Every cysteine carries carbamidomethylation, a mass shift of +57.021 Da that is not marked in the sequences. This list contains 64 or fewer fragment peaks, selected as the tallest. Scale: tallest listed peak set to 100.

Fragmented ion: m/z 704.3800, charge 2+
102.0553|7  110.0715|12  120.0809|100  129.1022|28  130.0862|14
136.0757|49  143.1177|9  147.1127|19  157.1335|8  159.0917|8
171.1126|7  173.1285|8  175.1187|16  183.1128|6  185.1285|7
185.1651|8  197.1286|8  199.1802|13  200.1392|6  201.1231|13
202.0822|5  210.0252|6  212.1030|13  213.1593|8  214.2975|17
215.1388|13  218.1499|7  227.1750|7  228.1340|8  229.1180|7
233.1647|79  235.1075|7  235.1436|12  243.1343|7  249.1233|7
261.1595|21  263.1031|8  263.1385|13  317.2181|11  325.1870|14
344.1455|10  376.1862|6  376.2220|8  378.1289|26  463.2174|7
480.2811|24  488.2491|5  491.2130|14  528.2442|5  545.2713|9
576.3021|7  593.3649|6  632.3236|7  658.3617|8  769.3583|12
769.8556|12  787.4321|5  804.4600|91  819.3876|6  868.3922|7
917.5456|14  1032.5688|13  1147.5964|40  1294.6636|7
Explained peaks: nothing assigned
Best hit: no reliable match
Precursor neutral mass: 1406.745 Da

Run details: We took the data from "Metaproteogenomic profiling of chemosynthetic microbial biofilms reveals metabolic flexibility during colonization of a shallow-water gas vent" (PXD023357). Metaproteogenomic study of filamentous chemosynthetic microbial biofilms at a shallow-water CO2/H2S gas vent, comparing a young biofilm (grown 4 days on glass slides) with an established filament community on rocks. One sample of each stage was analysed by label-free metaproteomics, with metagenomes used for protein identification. Recorded for this sample: organism: microbial mat metagenome (Epsilon- and Gammaproteobacteria); material: filamentous microbial biofilm; setting: shallow-water marine gas vent, about 3 m depth; extract: total protein, Laemmli buffer and urea, in-gel trypsin digest; method: label-free nanoLC-MS/MS, C18, Q Exactive HF, data-dependent acquisition. Proteolysis: trypsin.